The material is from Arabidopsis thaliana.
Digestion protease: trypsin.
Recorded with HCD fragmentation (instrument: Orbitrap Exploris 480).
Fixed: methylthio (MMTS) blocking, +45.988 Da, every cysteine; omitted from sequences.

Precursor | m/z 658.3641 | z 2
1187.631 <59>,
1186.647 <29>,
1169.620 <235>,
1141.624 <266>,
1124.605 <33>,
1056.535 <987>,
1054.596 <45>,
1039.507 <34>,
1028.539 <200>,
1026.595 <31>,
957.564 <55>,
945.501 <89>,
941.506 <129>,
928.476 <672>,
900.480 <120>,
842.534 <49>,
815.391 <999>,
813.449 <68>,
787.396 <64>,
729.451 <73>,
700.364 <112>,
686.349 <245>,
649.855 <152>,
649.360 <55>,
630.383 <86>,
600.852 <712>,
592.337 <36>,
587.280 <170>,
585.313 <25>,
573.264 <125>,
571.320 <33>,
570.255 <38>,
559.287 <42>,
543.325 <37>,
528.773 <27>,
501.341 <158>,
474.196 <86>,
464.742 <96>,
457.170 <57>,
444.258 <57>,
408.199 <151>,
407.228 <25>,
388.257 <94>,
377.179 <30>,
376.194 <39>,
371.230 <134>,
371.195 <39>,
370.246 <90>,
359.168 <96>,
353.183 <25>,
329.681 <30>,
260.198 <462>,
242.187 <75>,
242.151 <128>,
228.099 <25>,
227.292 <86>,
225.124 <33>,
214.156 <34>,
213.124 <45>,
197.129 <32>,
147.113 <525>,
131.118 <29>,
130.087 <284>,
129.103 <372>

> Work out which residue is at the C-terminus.
Lysine, K.

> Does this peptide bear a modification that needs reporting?
The answer is no.

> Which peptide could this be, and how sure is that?
DSRDIVELQLK
Probability: 99%
Close rivals: -

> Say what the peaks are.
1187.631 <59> ?,
1186.647 <29> ?,
1169.620 <235> b10,
1141.624 <266> a10,
1124.605 <33> ?,
1056.535 <987> b9,
1054.596 <45> ?,
1039.507 <34> b9-NH3,
1028.539 <200> a9,
1026.595 <31> ?,
957.564 <55> y8,
945.501 <89> ?,
941.506 <129> ?,
928.476 <672> b8,
900.480 <120> a8,
842.534 <49> y7,
815.391 <999> b7,
813.449 <68> ?,
787.396 <64> a7,
729.451 <73> y6,
700.364 <112> ?,
686.349 <245> b6,
649.855 <152> parent-NH3²⁺,
649.360 <55> parent-H2O²⁺,
630.383 <86> y5,
600.852 <712> y10²⁺,
592.337 <36> y10-NH3²⁺,
587.280 <170> b5,
585.313 <25> b10²⁺,
573.264 <125> ?,
571.320 <33> ?,
570.255 <38> b5-NH3,
559.287 <42> a5,
543.325 <37> ?,
528.773 <27> b9²⁺,
501.341 <158> y4,
474.196 <86> b4,
464.742 <96> b8²⁺,
457.170 <57> b4-NH3,
444.258 <57> ?,
408.199 <151> b7²⁺,
407.228 <25> ?,
388.257 <94> y3,
377.179 <30> ?,
376.194 <39> ?,
371.230 <134> y3-NH3,
371.195 <39> int. ELQ,
370.246 <90> y3-H2O,
359.168 <96> b3,
353.183 <25> int. ELQ-H2O,
329.681 <30> ?,
260.198 <462> y2,
242.187 <75> y2-H2O,
242.151 <128> int. LQ,
228.099 <25> ?,
227.292 <86> ?,
225.124 <33> ?,
214.156 <34> int. LQ-CO,
213.124 <45> ?,
197.129 <32> ?,
147.113 <525> y1,
131.118 <29> ?,
130.087 <284> y1-NH3,
129.103 <372> y1-H2O

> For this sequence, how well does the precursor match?
The mass error is -0.5 ppm, as the calculated m/z is 658.3644.

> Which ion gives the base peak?
The identity of the m/z 815.391 peak is b7: the first 7 residues (DSRDIVE), charge 1+.

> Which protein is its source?
Biotin carboxyl carrier protein of acetyl-CoA carboxylase 1, chloroplastic (BCCP1, Q42533), residues 123 to 133; it is shared, with other genes numbering 2.

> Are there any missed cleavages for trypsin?
1 skipped, after R3.